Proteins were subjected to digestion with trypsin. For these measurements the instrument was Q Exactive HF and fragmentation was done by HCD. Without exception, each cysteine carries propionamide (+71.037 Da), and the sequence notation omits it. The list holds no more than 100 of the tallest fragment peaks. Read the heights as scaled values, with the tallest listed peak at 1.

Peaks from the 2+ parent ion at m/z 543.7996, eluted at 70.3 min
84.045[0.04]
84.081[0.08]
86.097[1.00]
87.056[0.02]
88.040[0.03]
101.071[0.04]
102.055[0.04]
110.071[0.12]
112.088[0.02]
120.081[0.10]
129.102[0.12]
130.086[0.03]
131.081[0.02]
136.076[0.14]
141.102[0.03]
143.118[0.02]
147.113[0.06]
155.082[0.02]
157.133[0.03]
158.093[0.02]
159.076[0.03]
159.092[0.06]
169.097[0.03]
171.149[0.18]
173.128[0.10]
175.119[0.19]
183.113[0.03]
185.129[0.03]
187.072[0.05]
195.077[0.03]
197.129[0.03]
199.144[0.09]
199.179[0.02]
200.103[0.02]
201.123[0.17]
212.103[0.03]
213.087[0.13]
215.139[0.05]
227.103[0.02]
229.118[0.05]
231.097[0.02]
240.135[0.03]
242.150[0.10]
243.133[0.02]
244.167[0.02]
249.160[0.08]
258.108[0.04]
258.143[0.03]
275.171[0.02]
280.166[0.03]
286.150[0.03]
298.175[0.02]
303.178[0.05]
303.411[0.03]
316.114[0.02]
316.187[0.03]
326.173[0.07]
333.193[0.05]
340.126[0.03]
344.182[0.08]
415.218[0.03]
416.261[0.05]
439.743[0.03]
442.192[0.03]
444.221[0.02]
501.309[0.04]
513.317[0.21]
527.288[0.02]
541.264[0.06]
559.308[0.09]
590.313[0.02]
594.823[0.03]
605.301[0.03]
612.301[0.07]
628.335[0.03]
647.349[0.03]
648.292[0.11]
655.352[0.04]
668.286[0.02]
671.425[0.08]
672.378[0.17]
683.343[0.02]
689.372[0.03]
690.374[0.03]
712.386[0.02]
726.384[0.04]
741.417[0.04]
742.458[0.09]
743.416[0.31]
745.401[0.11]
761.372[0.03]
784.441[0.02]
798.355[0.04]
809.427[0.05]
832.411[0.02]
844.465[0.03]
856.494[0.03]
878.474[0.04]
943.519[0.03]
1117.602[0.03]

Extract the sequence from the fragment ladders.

Precursor at m/z 543.7996 and 2+, hence neutral mass 1085.585 Da.

y ions read from the C-terminal end; the starting point is water plus a proton (19.018):
y1 175.119: +156.101 = R
y2 303.178: +128.059 = Q
y3 416.261: +113.083 = L/I
y5 672.378: +256.117 = possibly Q + Q
y6 743.416: +71.038 = A
y7 856.494: +113.078 = L/I
y8 943.519: +87.025 = S
From the last y ion to the whole peptide (MH+): 143.07 = T with the terminal +42.01

From a start of one proton (1.007), the b ions read from the N-terminal end:
b2 231.097: +230.090 = a gap that fits E + T, or M + V (order open)
b3 344.182: +113.085 = L/I
b4 415.218: +71.036 = A

These singly charged ions give only part of the sequence: [+42.0106]-TSLA[gap 256.117]LQR. Read L as L or I.

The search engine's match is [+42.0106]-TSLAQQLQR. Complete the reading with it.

256.117 Da is QQ, whose residues add up to 256.117.
Peptide mass: 1085.583 Da (calculated).

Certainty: 99%
Ions assigned:
* 175.119 = y1
* 303.178 = y2
* 416.261 = y3
* 672.378 = y5
* 743.416 = y6
* 856.494 = y7
* 943.519 = y8
* 231.097 = b2
* 344.182 = b3
* 415.218 = b4
* 158.093 = y1-NH3
* 286.150 = y2-NH3
* 527.288 = y4-NH3
* 655.352 = y5-NH3
* 726.384 = y6-NH3
* 213.087 = b2-H2O
* 326.173 = b3-H2O
* 316.187 = a3
* 84.045 = immonium Q-NH3
* 86.097 = immonium L/I
* 101.071 = immonium Q
* 112.088 = immonium R-NH3